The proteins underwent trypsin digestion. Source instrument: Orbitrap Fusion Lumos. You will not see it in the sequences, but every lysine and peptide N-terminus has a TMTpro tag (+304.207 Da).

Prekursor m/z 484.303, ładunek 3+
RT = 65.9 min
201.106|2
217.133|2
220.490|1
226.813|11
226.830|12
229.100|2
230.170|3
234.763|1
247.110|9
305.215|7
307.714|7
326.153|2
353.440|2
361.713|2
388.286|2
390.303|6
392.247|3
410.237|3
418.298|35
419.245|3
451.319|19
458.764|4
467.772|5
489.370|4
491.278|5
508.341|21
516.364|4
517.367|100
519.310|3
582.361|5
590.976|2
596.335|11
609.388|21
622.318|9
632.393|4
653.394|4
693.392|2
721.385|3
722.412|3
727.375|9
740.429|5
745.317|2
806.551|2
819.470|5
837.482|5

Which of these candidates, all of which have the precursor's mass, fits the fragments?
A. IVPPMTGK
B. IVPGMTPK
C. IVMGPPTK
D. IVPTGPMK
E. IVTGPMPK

A fits best. Matched b and y ions by option: 9 for A, 6 for B, 4 for C, 7 for D and 4 for E.

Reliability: almost certain
Explained peaks:
- 451.319: y1
- 508.341: y2
- 609.388: y3
- 740.429: y4
- 837.482: y5
- 419.245: y5++
- 467.772: y6++
- 418.298: b1
- 517.367: b2
- 722.412: y4-H2O
- 361.713: y4-H2O++
- 819.470: y5-H2O
- 410.237: y5-H2O++
- 458.764: y6-H2O++
- 390.303: a1
- 489.370: a2
- 201.106: internal PM-CO
- 229.100: internal PM
- 326.153: internal PPM
- 305.215: tag ion